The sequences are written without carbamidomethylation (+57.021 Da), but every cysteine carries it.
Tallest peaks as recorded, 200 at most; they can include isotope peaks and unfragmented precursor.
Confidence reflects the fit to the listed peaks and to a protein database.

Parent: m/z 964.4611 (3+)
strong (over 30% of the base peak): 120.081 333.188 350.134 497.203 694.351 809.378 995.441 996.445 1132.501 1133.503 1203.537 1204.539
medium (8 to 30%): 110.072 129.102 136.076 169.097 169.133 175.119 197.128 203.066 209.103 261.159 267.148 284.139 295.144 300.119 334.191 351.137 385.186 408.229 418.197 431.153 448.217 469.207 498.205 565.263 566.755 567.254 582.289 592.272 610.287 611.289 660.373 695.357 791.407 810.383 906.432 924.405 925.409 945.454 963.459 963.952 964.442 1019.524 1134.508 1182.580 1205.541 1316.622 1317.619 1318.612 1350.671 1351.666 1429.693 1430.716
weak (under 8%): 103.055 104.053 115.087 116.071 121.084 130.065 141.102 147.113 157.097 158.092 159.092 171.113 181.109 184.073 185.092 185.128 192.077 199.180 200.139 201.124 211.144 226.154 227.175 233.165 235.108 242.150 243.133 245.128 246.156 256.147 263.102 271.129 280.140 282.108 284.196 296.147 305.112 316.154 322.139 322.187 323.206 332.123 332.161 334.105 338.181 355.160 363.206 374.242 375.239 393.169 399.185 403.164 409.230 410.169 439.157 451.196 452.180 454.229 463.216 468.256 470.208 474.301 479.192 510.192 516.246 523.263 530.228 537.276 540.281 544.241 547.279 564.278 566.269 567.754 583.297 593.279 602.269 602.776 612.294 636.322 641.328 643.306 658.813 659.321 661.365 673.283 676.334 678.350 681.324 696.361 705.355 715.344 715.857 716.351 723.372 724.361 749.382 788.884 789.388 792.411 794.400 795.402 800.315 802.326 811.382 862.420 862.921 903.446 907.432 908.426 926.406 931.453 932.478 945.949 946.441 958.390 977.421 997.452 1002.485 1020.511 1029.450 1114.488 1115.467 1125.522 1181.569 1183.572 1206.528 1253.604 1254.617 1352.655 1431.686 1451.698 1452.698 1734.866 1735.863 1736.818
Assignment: VPSDMLEEGAKPWTPAYIDMGEVISR [90%]
Formula: C128H199N31O41S2 | Calculated monoisotopic mass: 2890.3881 Da | Matched intensity: 13% | Order not fixed by the main ion series: V1-P2, S3-D4, E7-A10, P12-W13, G21-E22, I24-S25
Annotated peaks: imm M = 104.053, imm Y = 136.076, y1-NH3 = 158.092, imm W = 159.092, a2 = 169.133, y1 = 175.119, b2 = 197.128, y2-NH3 = 245.128, y3 = 375.239, b4 = 399.185, y4 = 474.301, b5 = 530.228, b6 = 643.306, y6 = 660.373, y7 = 791.407, y7 iso1 = 792.411, y8 = 906.432, y8 iso1 = 907.432, y9-NH3 = 1002.485, y9 = 1019.524, b10 = 1029.450, y21^2 = 1181.569, y10 = 1182.580, y11 = 1253.604, y11 iso1 = 1254.617, y12 = 1350.671, y12 iso1 = 1351.666, y13 = 1451.698, y13 iso1 = 1452.698, y15 = 1734.866, y15 iso1 = 1735.863

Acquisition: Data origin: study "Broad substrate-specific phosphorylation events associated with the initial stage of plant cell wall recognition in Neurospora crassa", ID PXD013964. Sample organism: Neurospora crassa. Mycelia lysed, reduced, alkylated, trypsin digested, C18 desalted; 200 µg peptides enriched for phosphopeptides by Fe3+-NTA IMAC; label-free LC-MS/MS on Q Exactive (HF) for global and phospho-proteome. Experimental condition: strain: FGSC 2489; genotype: wild type; medium: Vogel's salts, pre-grown on 2% sucrose; treatment: glucomannodextrins; dose: 2 mM; time: 2 minute. The digestion used trypsin.